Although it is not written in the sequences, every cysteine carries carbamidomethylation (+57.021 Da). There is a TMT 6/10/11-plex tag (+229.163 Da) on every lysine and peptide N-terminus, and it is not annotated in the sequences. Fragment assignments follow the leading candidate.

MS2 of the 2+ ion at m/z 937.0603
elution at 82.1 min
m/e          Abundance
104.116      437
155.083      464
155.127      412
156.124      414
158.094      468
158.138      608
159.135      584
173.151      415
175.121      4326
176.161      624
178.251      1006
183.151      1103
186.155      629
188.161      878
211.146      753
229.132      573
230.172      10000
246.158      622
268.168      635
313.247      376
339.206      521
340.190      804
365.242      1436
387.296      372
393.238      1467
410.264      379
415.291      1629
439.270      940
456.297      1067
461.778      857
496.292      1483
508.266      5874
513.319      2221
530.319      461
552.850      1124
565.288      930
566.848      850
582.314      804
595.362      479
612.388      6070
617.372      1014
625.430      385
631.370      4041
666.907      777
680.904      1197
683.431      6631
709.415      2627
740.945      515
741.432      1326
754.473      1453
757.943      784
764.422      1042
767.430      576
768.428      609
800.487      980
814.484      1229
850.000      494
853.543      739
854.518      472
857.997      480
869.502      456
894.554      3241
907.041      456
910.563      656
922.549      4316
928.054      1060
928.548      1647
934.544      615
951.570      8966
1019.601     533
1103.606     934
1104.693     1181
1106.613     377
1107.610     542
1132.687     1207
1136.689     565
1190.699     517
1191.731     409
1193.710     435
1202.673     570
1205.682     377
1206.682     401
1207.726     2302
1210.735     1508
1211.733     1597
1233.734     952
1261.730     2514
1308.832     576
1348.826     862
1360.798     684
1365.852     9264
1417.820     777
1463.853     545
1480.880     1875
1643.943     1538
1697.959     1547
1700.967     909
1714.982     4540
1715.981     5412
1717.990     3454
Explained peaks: intact tag (230.172); y11 (1365.852); y9 (951.570); y11(2+) (683.431); y6 (612.388); b2 (508.266); y1 (175.121); b4 (922.549); b7(2+) (631.370); a4 (894.554); b9(2+) (709.415); b7 (1261.730); y5 (513.319); y12 (1480.880); prec-NH3(2+) (928.548); internal-GK (415.291); y5-NH3 (496.292); b1 (393.238); a1 (365.242); y7 (741.432); b11(2+) (814.484); b6 (1132.687); b8(2+) (680.904); a6 (1104.693); internal-PI-CO (183.151); y4 (456.297); prec-H2O(2+) (928.054); a7 (1233.734); y4-NH3 (439.270); b3 (565.288); y11-NH3 (1348.826); b6(2+) (566.848); internal-PIE (340.190); b10(2+) (757.943); b9 (1417.820); internal-PI (211.146); b8 (1360.798); internal-GPL (268.168); y2 (246.158); y9-NH3 (934.544); y10 (1308.832); y2-NH3 (229.132); y12-NH3 (1463.853); b5 (1019.601); internal-GPLA (339.206); y12(2+) (740.945); b12(2+) (850.000); y6-NH3 (595.362); y8 (854.518); y1-NH3 (158.094); internal-GP (155.083); internal-DGK (530.319); internal-GKPI (625.430); internal-GK-CO (387.296)
Putative peptide: YDGKPIEVGPLAR (near certain, 99%)
Formula: C80[13C]8H143N19[15N]2O23 | Precursor mass error: +9.9 ppm | Matched intensity: 69% | Backbone bonds with an ion: 12 of 12 | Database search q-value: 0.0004 | Protein: Hydrogen:quinone oxidoreductase (Dhaf_2742, B8FWF6) | Taxon: Desulfitobacterium hafniense

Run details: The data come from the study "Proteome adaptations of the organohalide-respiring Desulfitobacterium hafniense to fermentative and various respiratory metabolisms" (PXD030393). The biological source of the sample is Desulfitobacterium hafniense DCB-2. Peptides were produced with trypsin as the protease. MS instrument: Orbitrap Fusion Lumos | fragmentation: HCD.